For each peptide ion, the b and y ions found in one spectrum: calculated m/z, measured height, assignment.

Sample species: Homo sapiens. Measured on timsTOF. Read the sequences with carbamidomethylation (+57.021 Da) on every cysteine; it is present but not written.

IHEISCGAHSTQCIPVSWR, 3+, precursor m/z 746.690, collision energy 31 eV
251.150 863 b2
380.193 833 b3
399.184 689 b7(2+)
448.230 900 y3
493.277 295 b4
503.232 711 b9(2+)
523.266 492 y8(2+)
546.748 984 b10(2+)
597.272 174 b11(2+)
644.352 424 y5
685.835 325 y11(2+)
741.317 984 b13(2+)
757.436 772 y6
797.361 318 b7
797.859 204 b14(2+)
846.385 598 b15(2+)
868.398 431 b8
873.396 772 y15(2+)
895.919 318 b16(2+)
929.938 681 y16(2+)
994.459 598 y17(2+)
1045.525 999 y8
1146.572 265 y9
1233.604 265 y10

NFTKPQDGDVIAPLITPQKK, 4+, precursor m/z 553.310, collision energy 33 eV
275.208 194 y2
363.166 347 b3
403.266 224 y3
462.797 999 y8(2+)
498.316 186 y9(2+)
500.319 302 y4
502.228 119 b9(2+)
554.858 436 y10(2+)
588.314 406 b5
601.367 298 y5
604.392 198 y11(2+)
714.451 839 y6
716.373 183 b6
827.535 391 y7
831.400 224 b7
888.421 406 b8
924.533 406 y17(2+)
924.588 522 y8
995.625 578 y9
1003.448 205 b9
1102.516 171 b10
1108.709 123 y10
1286.638 127 b12

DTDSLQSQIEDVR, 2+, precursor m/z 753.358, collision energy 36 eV
217.082 816 b2
274.187 940 y2
332.109 999 b3
389.214 830 y3
419.141 859 b4
518.257 309 y4
532.225 426 b5
631.341 676 y5
660.284 507 b6
747.316 250 b7
759.400 463 y6
846.432 764 y7
875.374 323 b8
974.490 691 y8
988.458 316 b9
1087.574 463 y9
1117.501 397 b10
1174.606 676 y10
1289.633 330 y11

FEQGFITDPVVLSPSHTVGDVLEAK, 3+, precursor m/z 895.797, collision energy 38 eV
218.150 483 y2
277.118 313 b2
405.177 309 b3
460.277 277 y4
462.198 351 b4
534.788 81 y10(2+)
559.345 113 y5
609.267 999 b5
626.830 370 y12(2+)
670.346 284 y13(2+)
722.351 716 b6
726.888 367 y14(2+)
776.422 242 y15(2+)
823.398 338 b7
825.957 451 y16(2+)
830.462 187 y8
874.483 290 y17(2+)
931.509 213 y9
931.997 258 y18(2+)
938.425 168 b8
982.520 786 y19(2+)
1006.510 151 b19(2+)
1039.062 758 y20(2+)
1068.568 119 y10
1112.597 503 y21(2+)
1134.547 180 b10
1141.107 654 y22(2+)
1155.600 335 y11
1205.137 255 y23(2+)
1233.615 132 b11
1234.621 248 b23(2+)
1252.653 210 y12
1339.685 139 y13
1346.699 168 b12

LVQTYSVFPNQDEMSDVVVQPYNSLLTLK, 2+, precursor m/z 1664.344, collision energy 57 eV
361.245 519 y3
442.266 749 b4
474.329 799 y4
587.413 749 y5
605.329 519 b5
938.498 420 b8
1048.604 999 y9
1176.662 769 y10
1275.731 280 y11
1277.652 350 b11
1521.722 350 b13

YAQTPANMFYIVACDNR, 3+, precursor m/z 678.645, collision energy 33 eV
289.162 164 y2
363.166 231 b3
367.666 237 y6(2+)
404.189 148 y3
464.214 269 b4
505.740 199 y8(2+)
561.267 221 b5
564.219 606 y4
579.274 81 y9(2+)
632.304 108 b6
635.257 999 y5
734.325 455 y6
746.347 310 b7
785.861 282 y13(2+)
836.385 221 y14(2+)
847.409 463 y7
877.387 634 b8
1010.472 143 y8
1024.456 237 b9
1157.541 154 y9
1187.519 118 b10
1288.581 206 y10
1300.603 146 b11
1570.714 70 y13

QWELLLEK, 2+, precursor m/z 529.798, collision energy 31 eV
276.155 648 y2
389.239 339 y3
444.188 280 b3
502.324 297 y4
557.272 470 b4
615.408 541 y5
670.356 256 b5
744.450 999 y6
912.483 399 b7
930.529 321 y7